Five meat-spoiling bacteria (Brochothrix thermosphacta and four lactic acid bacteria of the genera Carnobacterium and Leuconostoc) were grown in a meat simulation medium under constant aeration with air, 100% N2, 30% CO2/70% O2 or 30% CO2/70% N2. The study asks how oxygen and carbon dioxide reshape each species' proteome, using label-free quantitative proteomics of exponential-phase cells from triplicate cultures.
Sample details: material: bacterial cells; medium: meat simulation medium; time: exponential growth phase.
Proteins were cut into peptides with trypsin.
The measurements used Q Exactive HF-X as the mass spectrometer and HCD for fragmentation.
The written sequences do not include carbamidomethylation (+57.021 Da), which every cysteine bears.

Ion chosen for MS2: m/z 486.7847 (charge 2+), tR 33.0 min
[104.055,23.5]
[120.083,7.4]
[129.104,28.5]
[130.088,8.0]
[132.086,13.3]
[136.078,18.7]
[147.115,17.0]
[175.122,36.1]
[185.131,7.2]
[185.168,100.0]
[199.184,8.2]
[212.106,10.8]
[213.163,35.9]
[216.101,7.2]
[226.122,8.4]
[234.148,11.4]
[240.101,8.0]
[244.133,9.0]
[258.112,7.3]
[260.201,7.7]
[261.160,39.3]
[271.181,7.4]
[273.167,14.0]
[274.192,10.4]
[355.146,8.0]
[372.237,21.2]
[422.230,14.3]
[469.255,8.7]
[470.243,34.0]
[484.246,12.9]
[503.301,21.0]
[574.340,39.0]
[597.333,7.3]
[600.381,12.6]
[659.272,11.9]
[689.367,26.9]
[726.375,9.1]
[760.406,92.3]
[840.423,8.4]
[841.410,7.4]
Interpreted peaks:
ion	m/z
y1	175.122
y5	503.301
y6	574.340
y7	689.367
y8	760.406
b2	213.163
a2	185.168
int IA	185.131
int AN(deam)A	258.112
Peptide call: VIAN(deam)AGIASR [99%]
PTMs: deamidation on N4; Calculated monoisotopic mass: 971.5400 Da; Mass error: +15.3 ppm; Bonds covered: 5 of 9; Protein match: Pseudouridine synthase (rluB, A0A1D2LJ05); Residues: 7-16; Precursor neutral mass: 971.555 Da; Order taken from the database: V1-I2, G6-S9